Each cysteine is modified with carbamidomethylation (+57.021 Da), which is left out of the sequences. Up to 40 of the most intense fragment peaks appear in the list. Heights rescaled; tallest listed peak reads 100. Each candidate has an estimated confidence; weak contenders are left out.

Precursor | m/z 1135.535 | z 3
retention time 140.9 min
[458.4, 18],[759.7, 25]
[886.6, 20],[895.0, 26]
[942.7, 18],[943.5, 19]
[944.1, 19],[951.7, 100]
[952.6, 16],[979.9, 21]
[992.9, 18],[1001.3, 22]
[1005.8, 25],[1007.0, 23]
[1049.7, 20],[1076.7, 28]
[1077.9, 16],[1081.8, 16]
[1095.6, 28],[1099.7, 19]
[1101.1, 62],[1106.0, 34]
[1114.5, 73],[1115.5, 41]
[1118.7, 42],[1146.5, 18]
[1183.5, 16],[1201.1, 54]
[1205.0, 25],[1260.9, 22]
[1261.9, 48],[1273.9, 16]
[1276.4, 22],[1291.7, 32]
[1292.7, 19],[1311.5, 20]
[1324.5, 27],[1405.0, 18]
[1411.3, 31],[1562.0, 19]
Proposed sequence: [+43.0058]-SAIANAEHNYEMDANNLVISQAFVDEGPTLK, 30%; or another sequence or form, 70%
Peak assignments:
  951.7 b9 or b17^2+
  1114.5 b10
  1101.1 b20^2+
  1115.5 b10 isotope
  1291.7 y12
  1076.7 y10
  895.0 b16^2+
  1005.8 y9
  1205.0 y11
  759.7 y7
  1001.3 b18^2+
  1292.7 y12 isotope
  1146.5 y21^2+
  1405.0 y13
  458.4 y4
  942.7 b17-H2O^2+
  1273.9 y12-H2O
  1081.8 y20^2+
  1077.9 y10 isotope

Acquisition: The sample was taken from Bacillus subtilis subsp. subtilis str. 168. Experimental condition: strain: 168 trp+; material: cells; extract: Lys-C digest; method: LTQ Orbitrap Elite, CID. Note that fragmentation was by CID. MS2 resolution: low (0.5 m/z tolerance).